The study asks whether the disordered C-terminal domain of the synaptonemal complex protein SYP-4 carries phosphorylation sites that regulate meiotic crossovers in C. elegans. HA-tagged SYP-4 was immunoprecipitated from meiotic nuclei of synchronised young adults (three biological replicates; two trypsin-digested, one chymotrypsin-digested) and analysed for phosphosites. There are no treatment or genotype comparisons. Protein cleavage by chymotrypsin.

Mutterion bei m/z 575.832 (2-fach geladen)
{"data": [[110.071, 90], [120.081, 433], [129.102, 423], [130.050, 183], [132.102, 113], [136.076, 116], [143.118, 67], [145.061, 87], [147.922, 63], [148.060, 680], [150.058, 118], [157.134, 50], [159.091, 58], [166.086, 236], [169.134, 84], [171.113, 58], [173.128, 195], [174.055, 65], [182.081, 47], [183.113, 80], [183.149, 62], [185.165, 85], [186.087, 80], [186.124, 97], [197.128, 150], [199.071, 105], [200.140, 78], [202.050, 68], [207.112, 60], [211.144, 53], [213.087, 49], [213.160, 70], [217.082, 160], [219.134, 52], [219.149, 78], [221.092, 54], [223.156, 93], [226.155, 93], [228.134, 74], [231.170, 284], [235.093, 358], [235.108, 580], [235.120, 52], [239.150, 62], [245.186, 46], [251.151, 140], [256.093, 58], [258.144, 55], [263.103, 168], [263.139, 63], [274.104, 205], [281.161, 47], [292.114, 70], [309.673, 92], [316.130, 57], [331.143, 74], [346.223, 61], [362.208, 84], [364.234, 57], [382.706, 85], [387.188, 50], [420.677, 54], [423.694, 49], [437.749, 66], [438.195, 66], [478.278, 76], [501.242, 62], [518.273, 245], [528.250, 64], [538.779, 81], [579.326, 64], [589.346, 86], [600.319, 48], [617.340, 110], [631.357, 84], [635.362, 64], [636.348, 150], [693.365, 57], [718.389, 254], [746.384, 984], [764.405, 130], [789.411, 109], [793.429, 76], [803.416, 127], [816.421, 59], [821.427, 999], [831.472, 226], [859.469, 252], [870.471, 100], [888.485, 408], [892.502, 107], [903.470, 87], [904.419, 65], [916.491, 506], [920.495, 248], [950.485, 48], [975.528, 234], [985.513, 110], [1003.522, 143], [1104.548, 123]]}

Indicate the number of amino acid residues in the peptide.
It has 11 residues.

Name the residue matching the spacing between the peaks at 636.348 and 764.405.
Observed difference: 128.057. Matching residue: glutamine (Q). Residue mass: 128.059.

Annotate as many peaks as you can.
132.102 → y1+
231.170 → y2+
251.151 → b2+
364.234 → b3+
478.278 → b4+
579.326 → b5+
636.348 → b6+
764.405 → b7+
382.706 → b7++
821.427 → b8+
920.495 → b9+
213.160 → y2-H2O+
346.223 → b3-H2O+
281.161 → b5-H2O++
309.673 → b6-H2O++
803.416 → b8-H2O+
903.470 → b9-NH3+
223.156 → a2+
793.429 → a8+
892.502 → a9+
110.071 → immonium H

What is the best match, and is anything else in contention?
1. HILNTGQGVVL | confident

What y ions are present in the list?
y1 and y2.

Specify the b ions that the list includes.
b2, b3, b4, b5, b6, b7, b8 and b9.